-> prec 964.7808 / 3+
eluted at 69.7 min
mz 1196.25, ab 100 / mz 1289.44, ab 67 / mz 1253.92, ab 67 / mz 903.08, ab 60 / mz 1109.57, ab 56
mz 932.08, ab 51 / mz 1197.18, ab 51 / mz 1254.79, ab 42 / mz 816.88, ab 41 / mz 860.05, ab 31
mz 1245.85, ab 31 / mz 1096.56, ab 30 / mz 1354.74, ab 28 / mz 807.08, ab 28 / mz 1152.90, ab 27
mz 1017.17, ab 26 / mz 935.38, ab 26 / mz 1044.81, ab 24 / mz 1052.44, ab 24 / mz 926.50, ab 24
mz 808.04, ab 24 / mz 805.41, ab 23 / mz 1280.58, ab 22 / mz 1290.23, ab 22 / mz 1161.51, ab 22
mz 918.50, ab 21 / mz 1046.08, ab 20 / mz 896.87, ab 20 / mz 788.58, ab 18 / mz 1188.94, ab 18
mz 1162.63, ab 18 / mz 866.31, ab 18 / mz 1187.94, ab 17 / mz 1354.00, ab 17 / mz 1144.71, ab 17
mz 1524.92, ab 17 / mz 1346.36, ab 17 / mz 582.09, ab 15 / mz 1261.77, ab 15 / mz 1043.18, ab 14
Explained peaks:
805.41,y6
918.50,y7 +I
1161.51,y9 +NE
816.88,y13(2+)
1052.44,y17(2+)
1152.90,y19(2+) +SN
1196.25,y20(2+) +S
1253.92,y21(2+) +D
1289.44,y22(2+) +A
860.05,y22(3+)
1354.00,y23(2+) +E
903.08,y23(3+)
932.08,y24(3+) +S
1261.77,b12
1044.81,b19(2+)
1043.18,y17-H2O(2+)
866.31,y14(2+) or b16(2+)
1162.63,y9 isotope
What it could be: {"VSEADSSNADWVTKQLNEINYEDHK": 0.90}
Molecular formula: C123H186N34O47
Share of listed intensity explained: 53%
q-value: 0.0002
Stretches of unproven order: S7-N8, A9-V12, T13-L16, N17-E18, N20-K25

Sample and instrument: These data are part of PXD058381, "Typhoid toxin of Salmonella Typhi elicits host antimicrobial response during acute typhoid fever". This one is from Homo sapiens. Conditions of this sample: material: blood plasma, immunodepleted of 14 abundant proteins. Cleaved with trypsin. Fragmentation was carried out by CID, with LTQ Orbitrap Elite as the instrument. Fragments were measured at unit resolution, so match them within 0.5 m/z.